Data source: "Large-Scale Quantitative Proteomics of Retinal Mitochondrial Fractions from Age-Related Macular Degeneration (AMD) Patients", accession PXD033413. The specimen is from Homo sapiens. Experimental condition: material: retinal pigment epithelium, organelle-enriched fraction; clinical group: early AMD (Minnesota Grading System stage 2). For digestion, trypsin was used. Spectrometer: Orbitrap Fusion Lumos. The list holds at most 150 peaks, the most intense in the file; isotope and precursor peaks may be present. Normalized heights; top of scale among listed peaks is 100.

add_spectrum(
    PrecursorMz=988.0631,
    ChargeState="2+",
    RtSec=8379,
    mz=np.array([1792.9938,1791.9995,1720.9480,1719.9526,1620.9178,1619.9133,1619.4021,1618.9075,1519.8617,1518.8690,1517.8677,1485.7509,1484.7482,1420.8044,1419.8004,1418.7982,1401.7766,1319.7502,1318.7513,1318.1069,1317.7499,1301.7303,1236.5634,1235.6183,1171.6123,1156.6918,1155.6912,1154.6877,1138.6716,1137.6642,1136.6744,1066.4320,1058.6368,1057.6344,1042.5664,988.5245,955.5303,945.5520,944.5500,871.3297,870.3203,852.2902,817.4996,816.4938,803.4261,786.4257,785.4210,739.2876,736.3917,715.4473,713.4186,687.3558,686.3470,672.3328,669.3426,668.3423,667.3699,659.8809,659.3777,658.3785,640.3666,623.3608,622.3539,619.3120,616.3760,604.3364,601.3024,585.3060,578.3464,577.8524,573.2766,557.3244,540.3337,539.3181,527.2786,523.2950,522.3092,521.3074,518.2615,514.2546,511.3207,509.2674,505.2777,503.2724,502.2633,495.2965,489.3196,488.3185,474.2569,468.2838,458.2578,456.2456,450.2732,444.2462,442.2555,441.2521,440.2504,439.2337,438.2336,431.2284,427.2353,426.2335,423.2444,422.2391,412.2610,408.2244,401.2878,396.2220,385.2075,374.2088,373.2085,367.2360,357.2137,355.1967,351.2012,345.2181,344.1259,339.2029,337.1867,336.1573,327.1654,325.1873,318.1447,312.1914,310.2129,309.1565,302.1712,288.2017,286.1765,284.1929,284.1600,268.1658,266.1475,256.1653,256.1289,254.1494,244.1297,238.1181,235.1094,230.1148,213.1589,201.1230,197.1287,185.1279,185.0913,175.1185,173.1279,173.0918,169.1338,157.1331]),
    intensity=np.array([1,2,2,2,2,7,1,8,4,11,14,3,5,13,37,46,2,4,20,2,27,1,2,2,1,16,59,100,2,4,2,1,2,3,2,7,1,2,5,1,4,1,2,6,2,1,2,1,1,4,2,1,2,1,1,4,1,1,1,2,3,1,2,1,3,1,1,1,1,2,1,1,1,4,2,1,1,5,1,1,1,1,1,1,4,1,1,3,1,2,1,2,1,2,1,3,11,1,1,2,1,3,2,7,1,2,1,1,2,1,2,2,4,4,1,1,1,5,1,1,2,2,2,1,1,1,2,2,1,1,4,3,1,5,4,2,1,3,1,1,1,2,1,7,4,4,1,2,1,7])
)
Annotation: 157.1331 a2, 173.0918 internal AT, 173.1279 internal TV-CO, 175.1185 y1, 185.1279 b2, 201.1230 internal TV, 230.1148 internal QT, 256.1653 b3, 268.1658 internal IAT-H2O, 284.1600 internal TTV-H2O, 286.1765 internal IAT, 288.2017 y2, 302.1712 internal TTV, 339.2029 b4-H2O, 357.2137 b4, 373.2085 internal ATTV, 374.2088 internal YPL, 401.2878 y3, 440.2504 b5-H2O, 441.2521 b5-H2O isotope, 442.2555 b5-H2O 2nd isotope, 458.2578 b5, 488.3185 y4, 489.3196 y4 isotope, 502.2633 internal YPLQ, 539.3181 b6-H2O, 557.3244 b6, 577.8524 y10++, 616.3760 y5, 640.3666 b7-H2O, 658.3785 b7, 659.3777 b7 isotope, 715.4473 y6, 803.4261 b8-H2O, 816.4938 y7, 817.4996 y7 isotope, 944.5500 y8, 945.5520 y8 isotope, 1057.6344 y9, 1058.6368 y9 isotope, 1136.6744 y10-H2O, 1137.6642 y10-NH3, 1138.6716 y10-NH3 isotope, 1154.6877 y10, 1155.6912 y10 isotope, 1156.6918 y10 2nd isotope, 1317.7499 y11, 1318.7513 y11 isotope, 1319.7502 y11 2nd isotope, 1401.7766 y12-NH3, 1418.7982 y12, 1419.8004 y12 isotope, 1420.8044 y12 2nd isotope, 1517.8677 y13, 1518.8690 y13 isotope, 1519.8617 y13 2nd isotope, 1618.9075 y14, 1619.9133 y14 isotope, 1620.9178 y14 2nd isotope, 1719.9526 y15, 1720.9480 y15 isotope
Call: AIATTVTYPLQTVQSILR
Conf.: 0.99
Formula: C89H151N23O27 | Monoisotopic mass: 1974.1150 Da | Share of listed intensity explained: 76% | Protein's organism: Homo sapiens | Measured neutral mass: 1974.112 Da